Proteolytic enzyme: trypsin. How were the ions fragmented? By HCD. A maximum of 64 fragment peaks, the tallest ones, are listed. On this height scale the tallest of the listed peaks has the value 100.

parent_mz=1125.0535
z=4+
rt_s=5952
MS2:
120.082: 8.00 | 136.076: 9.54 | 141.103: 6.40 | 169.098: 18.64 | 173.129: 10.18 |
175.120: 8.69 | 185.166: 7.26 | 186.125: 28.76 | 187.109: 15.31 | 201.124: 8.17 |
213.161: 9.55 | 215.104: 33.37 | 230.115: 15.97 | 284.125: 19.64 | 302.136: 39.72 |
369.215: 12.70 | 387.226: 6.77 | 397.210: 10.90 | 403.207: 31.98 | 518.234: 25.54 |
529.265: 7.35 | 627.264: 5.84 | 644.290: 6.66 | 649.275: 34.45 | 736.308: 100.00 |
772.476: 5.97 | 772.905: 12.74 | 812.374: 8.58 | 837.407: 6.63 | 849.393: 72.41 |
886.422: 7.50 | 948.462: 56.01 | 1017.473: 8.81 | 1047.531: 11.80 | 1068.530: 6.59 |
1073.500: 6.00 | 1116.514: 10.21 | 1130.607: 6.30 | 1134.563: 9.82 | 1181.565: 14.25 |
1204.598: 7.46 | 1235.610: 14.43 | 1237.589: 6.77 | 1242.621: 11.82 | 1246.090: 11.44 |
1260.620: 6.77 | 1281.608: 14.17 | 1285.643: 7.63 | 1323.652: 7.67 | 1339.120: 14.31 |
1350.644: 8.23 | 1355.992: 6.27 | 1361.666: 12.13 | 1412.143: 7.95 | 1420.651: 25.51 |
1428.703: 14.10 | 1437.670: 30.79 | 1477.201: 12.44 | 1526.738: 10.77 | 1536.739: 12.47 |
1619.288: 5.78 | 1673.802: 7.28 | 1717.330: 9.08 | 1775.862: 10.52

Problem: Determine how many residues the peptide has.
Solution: 39 amino acid residues.

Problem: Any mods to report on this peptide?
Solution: Yes. To report: carbamylation on the N-terminus.

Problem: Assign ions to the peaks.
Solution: 175.120 is y1 +R | 403.207 is y3 +NN | 518.234 is y4 +D | 649.275 is y5 +M | 736.308 is y6 +S | 849.393 is y7 +L | 948.462 is y8 +V | 1047.531 is y9 +V | 1134.563 is y10 +S | 1235.610 is y11 +T | 1350.644 is y12 +D | 1437.670 is y13 +S | 1017.473 is y18++ | 1181.565 is y21++ +LSQ | 1246.090 is y22++ +E | 1281.608 is y23++ +A | 1339.120 is y24++ +D | 1420.651 is y25++ +Y | 1477.201 is y26++ +L | 772.905 is b13++ | 1068.530 is b18++ | 1116.514 is y20-NH3++ | 1412.143 is y25-NH3++ | 1673.802 is b29-NH3++ | 1717.330 is b30-NH3++ | 230.115 is a2 | 169.098 is int. SV-H2O | 173.129 is int. LS-CO | 185.166 is int. VL-CO | 187.109 is int. SV | 201.124 is int. LS | 213.161 is int. VL | 387.226 is int. TSVV | 120.082 is F immonium | 136.076 is Y immonium

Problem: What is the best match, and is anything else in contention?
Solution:
- [Carbamyl]-VDALIDEIDFLRTLYDAELSQMQSHISDTSVVLSMDNNR (99%)

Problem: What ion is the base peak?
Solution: The signal at m/z 736.308 corresponds to y6, namely the last 6 residues (SMDNNR), charge 1+.

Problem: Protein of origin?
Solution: Keratin, type II cytoskeletal 3 (KRT3, P12035), residues 325 to 363.

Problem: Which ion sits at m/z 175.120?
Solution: At m/z 175.120: y1, corresponding to the last residue (R), charge 1+.